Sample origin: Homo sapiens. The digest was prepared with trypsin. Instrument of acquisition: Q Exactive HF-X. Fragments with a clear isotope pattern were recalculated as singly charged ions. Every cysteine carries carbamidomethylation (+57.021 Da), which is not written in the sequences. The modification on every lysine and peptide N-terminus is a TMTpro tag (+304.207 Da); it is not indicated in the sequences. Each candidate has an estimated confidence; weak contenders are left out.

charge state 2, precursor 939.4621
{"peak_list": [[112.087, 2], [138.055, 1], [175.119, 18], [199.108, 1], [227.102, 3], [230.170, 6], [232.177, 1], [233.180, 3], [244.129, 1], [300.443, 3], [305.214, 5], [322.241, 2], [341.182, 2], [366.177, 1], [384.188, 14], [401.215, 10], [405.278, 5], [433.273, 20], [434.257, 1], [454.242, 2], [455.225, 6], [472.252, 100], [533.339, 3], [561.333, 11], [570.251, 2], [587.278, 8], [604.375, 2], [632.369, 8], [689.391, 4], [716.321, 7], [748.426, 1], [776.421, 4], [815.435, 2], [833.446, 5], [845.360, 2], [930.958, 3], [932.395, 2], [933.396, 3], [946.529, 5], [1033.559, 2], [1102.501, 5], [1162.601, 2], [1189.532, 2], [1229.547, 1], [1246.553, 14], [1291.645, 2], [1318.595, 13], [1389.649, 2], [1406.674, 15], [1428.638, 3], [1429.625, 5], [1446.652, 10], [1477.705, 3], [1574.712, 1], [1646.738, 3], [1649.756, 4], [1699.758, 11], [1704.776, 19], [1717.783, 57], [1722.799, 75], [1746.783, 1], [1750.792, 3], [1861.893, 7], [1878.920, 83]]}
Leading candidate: QQAGSGLSEEDAPER - high, 99%
Molecular formula: C70[13C]7H125N21[15N]2O31; Calculated mass: 1876.9087 Da; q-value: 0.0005; Protein match: Sodium channel protein type 5 subunit alpha (SCN5A, Q14524); Residues: 1930-1944; Precursor neutral mass: 1876.910 Da
Interpreted peaks: 112.087 Imm-R-NH3, 175.119 y1+, 199.108 int(PE-CO), 227.102 int(PE), 305.214 tag ion, 384.188 y3-NH3+, 401.215 y3+, 405.278 a1+, 433.273 b1+, 454.242 y4-H2O+, 455.225 y4-NH3+, 472.252 y4+, 533.339 a2+, 561.333 b2+, 570.251 y5-NH3+, 587.278 y5+, 604.375 a3+, 632.369 b3+, 689.391 b4+, 716.321 y6+, 748.426 a5+, 776.421 b5+, 815.435 b6-H2O+, 833.446 b6+, 845.360 y7+, 932.395 y8+, 946.529 b7+, 1033.559 b8+, 1102.501 y10+, 1162.601 b9+, 1189.532 y11+, 1246.553 y12+, 1291.645 b10+, 1389.649 b11-NH3+, 1406.674 b11+, 1477.705 b12+